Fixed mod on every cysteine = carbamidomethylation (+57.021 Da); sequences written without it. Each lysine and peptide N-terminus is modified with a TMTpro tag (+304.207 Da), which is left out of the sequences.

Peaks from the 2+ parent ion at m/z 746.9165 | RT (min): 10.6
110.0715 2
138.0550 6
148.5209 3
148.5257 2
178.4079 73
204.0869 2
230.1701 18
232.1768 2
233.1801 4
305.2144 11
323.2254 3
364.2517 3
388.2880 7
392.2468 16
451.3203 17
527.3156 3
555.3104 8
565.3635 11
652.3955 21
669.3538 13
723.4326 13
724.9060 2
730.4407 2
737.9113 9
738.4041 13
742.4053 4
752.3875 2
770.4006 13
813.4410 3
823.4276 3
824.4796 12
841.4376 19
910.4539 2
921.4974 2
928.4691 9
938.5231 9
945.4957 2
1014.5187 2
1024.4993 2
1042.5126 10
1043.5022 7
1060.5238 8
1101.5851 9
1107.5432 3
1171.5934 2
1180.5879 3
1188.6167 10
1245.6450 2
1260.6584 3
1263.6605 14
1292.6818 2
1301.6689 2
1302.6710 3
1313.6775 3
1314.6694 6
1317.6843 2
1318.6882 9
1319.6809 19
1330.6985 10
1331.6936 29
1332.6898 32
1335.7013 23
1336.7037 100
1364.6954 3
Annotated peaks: {"652.3955": "y3+", "841.4376": "b5+", "451.3203": "y1+", "392.2468": "b1+", "738.4041": "prec-NH3++", "770.4006": "b4+", "723.4326": "y4+", "669.3538": "b3+", "824.4796": "y5+", "305.2144": "cleaved tag", "565.3635": "y2+", "1042.5126": "b7+", "1101.5851": "y7+", "928.4691": "b6+", "737.9113": "prec-H2O++", "938.5231": "y6+", "555.3104": "b2+", "742.4053": "a4+", "527.3156": "a2+", "364.2517": "a1+", "823.4276": "b5-H2O+", "813.4410": "a5+", "921.4974": "y6-NH3+", "752.3875": "b4-H2O+", "1014.5187": "a7+", "1024.4993": "b7-H2O+", "910.4539": "b6-H2O+"}
Peptide call: SYNTASNK (near certain, 99%)
Mods: only the fixed ones
Bond coverage: 7 of 7
From protein: Large ribosomal subunit protein eL34 (RPL34, P49207)
Organism: Homo sapiens
Order not shown by the fragments: none

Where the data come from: Origin (species): Homo sapiens. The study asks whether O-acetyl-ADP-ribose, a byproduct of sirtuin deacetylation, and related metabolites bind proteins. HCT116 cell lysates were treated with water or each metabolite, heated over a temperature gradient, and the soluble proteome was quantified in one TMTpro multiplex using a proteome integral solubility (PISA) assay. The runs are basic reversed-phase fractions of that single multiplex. Sample details: strain: HCT116; material: cell lysate; extract: soluble fraction after 48-58 °C heat gradient; multiplexed treatments: water control, O-acetyl-ADP-ribose, ADP-ribose, nicotinamide, NAD, AMP (1 mM each). Enzyme: trypsin. The measurements used Orbitrap Fusion Lumos as the mass spectrometer and HCD for fragmentation.